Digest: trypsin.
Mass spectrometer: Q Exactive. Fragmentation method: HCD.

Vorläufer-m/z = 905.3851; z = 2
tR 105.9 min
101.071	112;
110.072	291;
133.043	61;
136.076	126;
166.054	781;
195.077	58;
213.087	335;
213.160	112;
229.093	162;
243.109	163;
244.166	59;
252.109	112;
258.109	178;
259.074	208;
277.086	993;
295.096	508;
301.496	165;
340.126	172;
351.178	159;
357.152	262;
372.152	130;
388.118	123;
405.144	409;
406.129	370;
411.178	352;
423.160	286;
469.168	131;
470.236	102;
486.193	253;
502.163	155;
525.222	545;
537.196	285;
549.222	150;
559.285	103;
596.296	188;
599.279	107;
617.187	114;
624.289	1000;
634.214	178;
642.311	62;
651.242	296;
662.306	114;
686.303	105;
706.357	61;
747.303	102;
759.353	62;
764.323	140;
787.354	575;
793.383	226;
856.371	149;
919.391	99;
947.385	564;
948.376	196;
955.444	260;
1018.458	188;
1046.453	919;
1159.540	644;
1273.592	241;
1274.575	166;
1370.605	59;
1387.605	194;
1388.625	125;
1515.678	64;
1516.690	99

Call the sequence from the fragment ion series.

Precursor (2+) at m/z 905.3851: neutral mass 1808.756 Da.

y fragments, read from the C-terminus, starting with one water and one proton (19.018):
y1 166.054: +147.036 = M(+15.99)
y2 295.096: +129.042 = E
y3 423.160: +128.064 = Q
y4 537.196: +114.036 = N
y5 651.242: +114.046 = N
y6 764.323: +113.081 = L/I
MH+ minus the last y ion: 1045.44 = residues not identified by this step

b series read N-terminus first; origin at a proton (1.007):
b 411.178: +410.171 = residues not identified by this step
b 525.222: +114.044 = N
b 624.289: +99.067 = V
b 787.354: +163.065 = Y
b 947.385: +160.031 = C(+57.02)
b 1046.453: +99.068 = V
b 1159.540: +113.087 = L/I
b 1273.592: +114.052 = N
b 1515.678: +242.086 = possibly N + Q (order not shown)
From the last b ion up to MH+ less water: 276.07 = possibly E + M(+15.99) (order not shown)

Result: [gap 410.171]NVYC[+57.0215]VLNNQEM[+15.9949], incomplete where a mass is shown. L is written for L/I.

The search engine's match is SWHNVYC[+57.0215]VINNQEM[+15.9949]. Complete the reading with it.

410.171 Da is SWH, whose residues add up to 410.170.
Peptide mass: 1808.761 Da (calculated).

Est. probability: 99%
Annotated peaks: 101.071 Imm-Q | 110.072 Imm-H | 133.043 Imm-C(cam) | 136.076 Imm-Y | 166.054 y1 | 213.160 VI internal | 229.093 NN internal | 243.109 NQ internal | 252.109 HN internal | 258.109 QE internal | 277.086 y2-H2O | 295.096 y2 | 351.178 HNV internal | 357.152 NNQ internal | 372.152 NQE internal | 405.144 y3-H2O | 406.129 y3-NH3 | 411.178 b3 | 423.160 y3 | 470.236 INNQ internal | 486.193 NNQE internal | 525.222 b4 | 537.196 y4 | 596.296 a5 | 624.289 b5 | 634.214 y5-NH3 | 651.242 y5 | 747.303 y6-NH3 | 764.323 y6 | 787.354 b6 | 919.391 a7 | 947.385 b7 | 1018.458 a8 | 1046.453 b8 | 1159.540 b9 | 1273.592 b10 | 1370.605 b11-NH3 | 1515.678 b12 | 1516.690 b12 M+1